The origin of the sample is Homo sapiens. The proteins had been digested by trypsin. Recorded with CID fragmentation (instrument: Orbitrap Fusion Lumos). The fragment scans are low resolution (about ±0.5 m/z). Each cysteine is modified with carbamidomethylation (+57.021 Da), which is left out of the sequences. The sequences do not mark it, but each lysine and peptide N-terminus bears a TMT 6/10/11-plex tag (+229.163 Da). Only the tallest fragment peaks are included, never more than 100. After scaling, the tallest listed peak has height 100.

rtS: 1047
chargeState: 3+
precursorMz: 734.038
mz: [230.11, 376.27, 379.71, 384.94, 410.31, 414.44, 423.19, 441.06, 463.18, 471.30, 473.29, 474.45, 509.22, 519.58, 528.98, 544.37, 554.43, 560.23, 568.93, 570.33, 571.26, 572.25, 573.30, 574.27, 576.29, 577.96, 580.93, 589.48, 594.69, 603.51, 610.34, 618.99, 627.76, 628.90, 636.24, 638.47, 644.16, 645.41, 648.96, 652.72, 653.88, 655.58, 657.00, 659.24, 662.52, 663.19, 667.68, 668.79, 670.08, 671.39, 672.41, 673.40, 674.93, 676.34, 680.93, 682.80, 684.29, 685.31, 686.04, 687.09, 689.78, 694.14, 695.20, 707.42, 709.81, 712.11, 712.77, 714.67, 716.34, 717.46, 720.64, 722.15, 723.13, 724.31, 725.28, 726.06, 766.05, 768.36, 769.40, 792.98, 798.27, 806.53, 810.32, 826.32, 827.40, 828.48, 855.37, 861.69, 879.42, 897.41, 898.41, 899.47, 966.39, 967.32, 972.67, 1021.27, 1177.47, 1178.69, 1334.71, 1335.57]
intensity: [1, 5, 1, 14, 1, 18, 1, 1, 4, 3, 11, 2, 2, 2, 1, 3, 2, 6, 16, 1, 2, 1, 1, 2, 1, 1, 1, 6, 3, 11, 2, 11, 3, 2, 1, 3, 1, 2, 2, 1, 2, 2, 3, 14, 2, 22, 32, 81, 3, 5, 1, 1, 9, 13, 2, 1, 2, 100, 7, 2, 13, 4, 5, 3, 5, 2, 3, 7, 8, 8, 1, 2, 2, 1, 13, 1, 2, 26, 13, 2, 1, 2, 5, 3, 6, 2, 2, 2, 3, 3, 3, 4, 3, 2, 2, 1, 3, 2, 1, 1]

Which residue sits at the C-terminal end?
K (lysine).

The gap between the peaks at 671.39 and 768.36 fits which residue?
For a gap of 96.97, the match is proline (P), with residue mass 97.05.

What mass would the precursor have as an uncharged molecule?
Applying (m/z − 1.00728) × 3 yields 2199.092 Da.

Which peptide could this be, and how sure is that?
KGNS[Phospho]PNS[Phospho]EPPTPK, 99%

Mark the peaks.
376.27: y1, 384.94: y5 2+, 414.44: b4-H3PO4 2+, 473.29: y2, 474.45: y2 13C, 568.93: b6 2+, 589.48: y9-H3PO4 2+, 603.51: b7-H3PO4 2+, 638.47: y9 2+, 667.68: b8-H3PO4 2+, 671.39: y4, 672.41: y4 13C, 716.34: b9-H3PO4 2+, 768.36: y5, 769.40: y5 13C, 827.40: b4-H3PO4, 828.48: b4-H3PO4 13C

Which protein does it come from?
Protein PRRC2A (PRRC2A, P48634), residues 377 to 389.

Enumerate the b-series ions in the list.
b6.

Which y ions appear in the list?
y1, y2, y4, y5 and y9.